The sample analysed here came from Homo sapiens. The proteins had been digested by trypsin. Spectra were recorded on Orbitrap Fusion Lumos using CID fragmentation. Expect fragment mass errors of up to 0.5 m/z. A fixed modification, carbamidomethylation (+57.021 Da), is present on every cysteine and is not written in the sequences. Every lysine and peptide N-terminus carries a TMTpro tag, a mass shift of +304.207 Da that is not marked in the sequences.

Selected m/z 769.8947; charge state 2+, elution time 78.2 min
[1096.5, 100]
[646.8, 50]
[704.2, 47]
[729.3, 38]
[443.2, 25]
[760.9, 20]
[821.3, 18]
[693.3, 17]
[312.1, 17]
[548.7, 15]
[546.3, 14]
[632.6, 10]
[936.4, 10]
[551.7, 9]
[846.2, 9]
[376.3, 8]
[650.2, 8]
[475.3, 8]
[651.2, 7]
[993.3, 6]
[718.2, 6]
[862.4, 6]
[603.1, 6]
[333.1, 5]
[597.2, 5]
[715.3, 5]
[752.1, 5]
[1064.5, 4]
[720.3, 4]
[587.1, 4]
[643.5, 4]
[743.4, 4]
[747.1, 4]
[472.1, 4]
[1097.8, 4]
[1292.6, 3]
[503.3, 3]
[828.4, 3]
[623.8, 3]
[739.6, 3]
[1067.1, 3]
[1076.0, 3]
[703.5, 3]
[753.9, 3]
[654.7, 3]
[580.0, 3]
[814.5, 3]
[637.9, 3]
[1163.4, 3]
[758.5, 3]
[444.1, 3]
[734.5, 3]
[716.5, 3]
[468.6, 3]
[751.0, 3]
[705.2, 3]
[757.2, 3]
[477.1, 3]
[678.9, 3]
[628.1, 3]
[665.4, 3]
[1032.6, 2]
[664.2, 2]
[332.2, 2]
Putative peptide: AVAFQDCPVDL
Assignment confidence: 0.99
Modified residues: only the fixed ones
Elemental formula: C62[13C]7H108N14[15N]2O21S
Error: -1.5 ppm
Cleavages seen: 8 of 10
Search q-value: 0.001
Protein: Collagen alpha-1(VI) chain (COL6A1, P12109)
Position in protein: 28-38
Precursor neutral mass: 1537.775 Da
Peptide ends: one end was not made by the enzyme
Marked peaks:
376.3  b1
443.2  y4
444.1  y4 isotope
475.3  b2
546.3  b3
603.1  y5
665.4  a4
693.3  b4
718.2  y6
760.9  precursor-H2O^2
821.3  b5
846.2  y7
936.4  b6
993.3  y8
1064.5  y9
1096.5  b7
1163.4  y10
1292.6  b9